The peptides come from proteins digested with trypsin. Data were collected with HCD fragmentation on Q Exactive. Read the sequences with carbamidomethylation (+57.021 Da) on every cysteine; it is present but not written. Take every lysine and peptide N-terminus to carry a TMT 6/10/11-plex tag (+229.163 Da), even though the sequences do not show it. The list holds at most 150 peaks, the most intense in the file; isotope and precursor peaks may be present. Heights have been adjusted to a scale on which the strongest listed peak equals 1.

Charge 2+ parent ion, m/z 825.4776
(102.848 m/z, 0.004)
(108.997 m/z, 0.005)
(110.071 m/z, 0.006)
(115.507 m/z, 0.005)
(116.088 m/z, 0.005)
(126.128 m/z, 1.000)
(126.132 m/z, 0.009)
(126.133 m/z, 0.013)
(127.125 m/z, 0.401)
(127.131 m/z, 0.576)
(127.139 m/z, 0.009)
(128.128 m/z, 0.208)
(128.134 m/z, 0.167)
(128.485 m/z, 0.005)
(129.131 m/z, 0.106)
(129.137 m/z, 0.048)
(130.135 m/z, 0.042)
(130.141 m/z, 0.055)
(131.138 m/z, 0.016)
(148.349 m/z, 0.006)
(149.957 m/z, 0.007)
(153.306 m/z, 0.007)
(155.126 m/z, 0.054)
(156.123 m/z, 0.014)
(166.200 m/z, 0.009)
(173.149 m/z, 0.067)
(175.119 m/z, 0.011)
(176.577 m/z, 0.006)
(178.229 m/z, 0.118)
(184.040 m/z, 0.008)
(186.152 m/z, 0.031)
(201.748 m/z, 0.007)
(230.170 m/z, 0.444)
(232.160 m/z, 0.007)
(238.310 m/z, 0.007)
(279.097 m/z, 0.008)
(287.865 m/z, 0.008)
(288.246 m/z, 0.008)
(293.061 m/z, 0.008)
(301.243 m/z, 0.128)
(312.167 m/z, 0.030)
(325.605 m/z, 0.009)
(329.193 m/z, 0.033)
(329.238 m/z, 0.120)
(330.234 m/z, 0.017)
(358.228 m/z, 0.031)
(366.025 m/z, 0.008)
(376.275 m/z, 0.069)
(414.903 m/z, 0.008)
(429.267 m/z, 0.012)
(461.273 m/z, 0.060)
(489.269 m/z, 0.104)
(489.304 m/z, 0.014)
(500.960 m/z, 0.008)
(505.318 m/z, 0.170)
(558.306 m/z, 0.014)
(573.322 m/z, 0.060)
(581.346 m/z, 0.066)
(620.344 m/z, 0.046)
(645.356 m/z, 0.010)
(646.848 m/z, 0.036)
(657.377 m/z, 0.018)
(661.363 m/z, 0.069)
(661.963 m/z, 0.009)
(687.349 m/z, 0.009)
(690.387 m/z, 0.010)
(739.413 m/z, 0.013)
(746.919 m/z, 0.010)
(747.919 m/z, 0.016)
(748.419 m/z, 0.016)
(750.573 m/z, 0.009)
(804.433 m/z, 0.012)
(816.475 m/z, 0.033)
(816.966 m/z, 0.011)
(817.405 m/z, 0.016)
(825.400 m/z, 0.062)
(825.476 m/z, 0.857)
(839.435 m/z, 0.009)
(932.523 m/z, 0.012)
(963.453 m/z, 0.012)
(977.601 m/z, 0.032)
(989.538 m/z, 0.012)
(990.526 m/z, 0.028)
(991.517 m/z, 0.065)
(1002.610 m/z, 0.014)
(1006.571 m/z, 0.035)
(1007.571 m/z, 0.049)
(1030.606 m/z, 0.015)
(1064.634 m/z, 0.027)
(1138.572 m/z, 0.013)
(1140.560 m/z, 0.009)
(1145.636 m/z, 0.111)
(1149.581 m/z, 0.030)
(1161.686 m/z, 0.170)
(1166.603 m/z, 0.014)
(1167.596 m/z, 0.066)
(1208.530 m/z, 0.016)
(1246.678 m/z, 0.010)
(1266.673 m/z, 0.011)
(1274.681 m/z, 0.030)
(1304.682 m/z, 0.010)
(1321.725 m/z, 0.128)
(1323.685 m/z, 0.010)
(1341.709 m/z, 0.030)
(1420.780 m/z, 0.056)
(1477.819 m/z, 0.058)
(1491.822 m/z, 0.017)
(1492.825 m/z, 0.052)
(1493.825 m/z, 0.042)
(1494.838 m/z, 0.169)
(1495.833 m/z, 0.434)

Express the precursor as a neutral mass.
From (m/z − 1.00728) × 2 we get 1648.941 Da.

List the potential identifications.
{"VCPSKDEK": "almost certain"}

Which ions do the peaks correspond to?
376.275 → y1
505.318 → y2
620.344 → y3
977.601 → y4
489.304 → y4++
1064.634 → y5
1161.686 → y6
581.346 → y6++
1321.725 → y7
661.363 → y7++
329.238 → b1
489.269 → b2
1030.606 → b5
1145.636 → b6
573.322 → b6++
1274.681 → b7
1304.682 → y7-NH3
301.243 → a1
461.273 → a2
1002.610 → a5
1246.678 → a7
816.475 → precursor-H2O++
816.966 → precursor-NH3++
825.476 → precursor++
657.377 → internal PSKD
230.170 → whole tag
126.128 → reporter
126.132 → reporter
126.133 → reporter
127.125 → reporter
127.131 → reporter
127.139 → reporter
128.128 → reporter
128.134 → reporter
129.131 → reporter
129.137 → reporter
130.135 → reporter
130.141 → reporter
131.138 → reporter